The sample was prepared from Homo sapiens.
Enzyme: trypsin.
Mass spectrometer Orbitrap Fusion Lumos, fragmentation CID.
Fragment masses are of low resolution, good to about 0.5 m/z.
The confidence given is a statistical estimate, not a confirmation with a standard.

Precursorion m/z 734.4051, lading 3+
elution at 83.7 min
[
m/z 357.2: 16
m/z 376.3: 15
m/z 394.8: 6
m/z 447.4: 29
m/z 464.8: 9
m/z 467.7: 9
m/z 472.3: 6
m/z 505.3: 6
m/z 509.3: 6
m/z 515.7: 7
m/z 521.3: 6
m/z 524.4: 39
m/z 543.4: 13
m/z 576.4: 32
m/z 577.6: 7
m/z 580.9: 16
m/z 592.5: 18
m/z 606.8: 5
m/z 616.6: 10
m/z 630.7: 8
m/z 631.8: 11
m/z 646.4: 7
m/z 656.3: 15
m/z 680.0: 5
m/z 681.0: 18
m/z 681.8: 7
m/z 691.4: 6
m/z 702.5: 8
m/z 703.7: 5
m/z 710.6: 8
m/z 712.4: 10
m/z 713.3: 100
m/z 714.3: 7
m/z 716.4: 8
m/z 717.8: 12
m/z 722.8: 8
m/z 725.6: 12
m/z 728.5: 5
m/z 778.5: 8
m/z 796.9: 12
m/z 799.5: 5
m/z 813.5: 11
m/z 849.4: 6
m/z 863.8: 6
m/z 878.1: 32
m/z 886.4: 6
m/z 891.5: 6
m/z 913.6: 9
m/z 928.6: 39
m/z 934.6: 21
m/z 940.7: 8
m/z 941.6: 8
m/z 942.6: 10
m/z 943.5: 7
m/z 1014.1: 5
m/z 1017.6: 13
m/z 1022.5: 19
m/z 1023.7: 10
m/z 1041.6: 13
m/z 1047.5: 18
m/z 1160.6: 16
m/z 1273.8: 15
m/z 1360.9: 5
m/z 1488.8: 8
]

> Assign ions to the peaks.
376.3 y1 +K[TMT6plex], 447.4 y2 +A, 576.4 y3 +E, 713.3 y4 +H, 357.2 y4^2, 928.6 y6 +SQ, 464.8 y6^2, 1041.6 y7 +I, 521.3 y7^2, 778.5 y11^2, 472.3 b2 +[TMT6plex]-EL, 646.4 b4 +SS, 934.6 b6 +C[Carbamidomethyl]Q, 1047.5 b7 +L, 524.4 b7^2, 1160.6 b8 +L, 580.9 b8^2, 1273.8 b9 +I, 1360.9 b10 +S, 681.0 b10^2, 1488.8 b11 +Q, 878.1 b13^2 +HE, 728.5 precursor-H2O^3, 714.3 y4 13C

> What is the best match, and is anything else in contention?
[TMT6plex]-ELSSC[Carbamidomethyl]QLLISQHEAK[TMT6plex]
Conf.: secure

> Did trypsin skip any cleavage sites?
None.

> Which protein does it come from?
Kinesin heavy chain isoform 5A (KIF5A, Q12840), residues 625 to 639.

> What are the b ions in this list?
b2, b4, b6, b7, b8, b9, b10, b11 and b13.